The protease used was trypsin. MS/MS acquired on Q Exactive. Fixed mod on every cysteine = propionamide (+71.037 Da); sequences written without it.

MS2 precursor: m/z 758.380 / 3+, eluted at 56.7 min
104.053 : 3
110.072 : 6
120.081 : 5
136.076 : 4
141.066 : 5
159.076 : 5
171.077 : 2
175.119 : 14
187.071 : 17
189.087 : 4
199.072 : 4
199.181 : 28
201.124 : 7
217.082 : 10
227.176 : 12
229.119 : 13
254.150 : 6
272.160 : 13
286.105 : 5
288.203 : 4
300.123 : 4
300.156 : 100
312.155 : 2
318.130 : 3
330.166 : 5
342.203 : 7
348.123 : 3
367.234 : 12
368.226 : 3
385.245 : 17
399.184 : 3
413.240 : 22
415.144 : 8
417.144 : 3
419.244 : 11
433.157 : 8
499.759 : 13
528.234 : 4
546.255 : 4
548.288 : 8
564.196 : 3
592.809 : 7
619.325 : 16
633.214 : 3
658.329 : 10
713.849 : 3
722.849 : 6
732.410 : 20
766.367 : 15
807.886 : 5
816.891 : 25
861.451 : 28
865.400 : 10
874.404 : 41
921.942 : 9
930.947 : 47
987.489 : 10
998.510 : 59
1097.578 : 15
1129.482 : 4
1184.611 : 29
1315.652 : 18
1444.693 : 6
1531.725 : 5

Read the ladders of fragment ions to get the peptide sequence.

Precursor record: m/z 758.380 | charge 3+ | neutral mass 2272.118 Da.

Series: y; read from: C-terminus; start: water plus a proton (19.018):
y1 175.119: +156.101 = R
y2 288.203: +113.084 = L/I
y3 419.244: +131.041 = M
y4 548.288: +129.044 = E
y5 619.325: +71.037 = A
y6 732.410: +113.085 = L/I
y7 861.451: +129.041 = E
y8 998.510: +137.059 = H
y9 1097.578: +99.068 = V
y10 1184.611: +87.033 = S
y11 1315.652: +131.041 = M
y12 1444.693: +129.041 = E
y13 1531.725: +87.032 = S
Mass difference, last y ion to MH+: 741.40 = an open gap

b-ion series, N-terminus onward, starting at 1.007 (a proton):
b ion 187.071: +186.064 = a gap consistent with W, or A + D, or E + G
b ion 300.156: +113.085 = L/I
b ion 413.240: +113.084 = L/I

b 413.240 plus y 1531.725 differs from the neutral mass plus two protons by 329.17 = an open gap

So far the sequence reads [186.064]LL[329.17]SEMSVHELAEMLR, with masses in place of the unread parts. Each L may be isoleucine.

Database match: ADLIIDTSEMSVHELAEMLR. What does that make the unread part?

The gap of 186.064 is AD, calculated 186.064.
The gap of 329.17 is IDT, calculated 329.159.
Total: 2272.108 Da calculated, 2272.118 Da from the precursor.

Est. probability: 0.99
Peak assignments: 104.053 imm M, 110.072 imm H, 159.076 a2, 171.077 internal TS-H2O, 175.119 y1, 187.071 b2, 189.087 internal TS, 199.072 internal DT-H2O, 199.181 internal LI-CO, 201.124 internal DL-CO, 217.082 internal DT, 227.176 internal LI, 229.119 internal DL, 272.160 a3, 288.203 y2, 300.156 b3, 312.155 internal IDT-H2O, 318.130 internal TSE, 330.166 internal IDT, 342.203 internal DLI, 348.123 internal SEM, 385.245 a4, 413.240 b4, 419.244 y3, 433.157 internal DTSE, 499.759 y8++, 548.288 y4, 592.809 y10++, 619.325 y5, 658.329 y11++, 713.849 y12-H2O++, 722.849 y12++, 732.410 y6, 766.367 y13++, 807.886 y14-H2O++, 816.891 y14++, 861.451 y7, 865.400 y15-H2O++, 874.404 y15++, 921.942 y16-H2O++, 930.947 y16++, 987.489 y17++, 998.510 y8, 1097.578 y9, 1184.611 y10, 1315.652 y11, 1444.693 y12, 1531.725 y13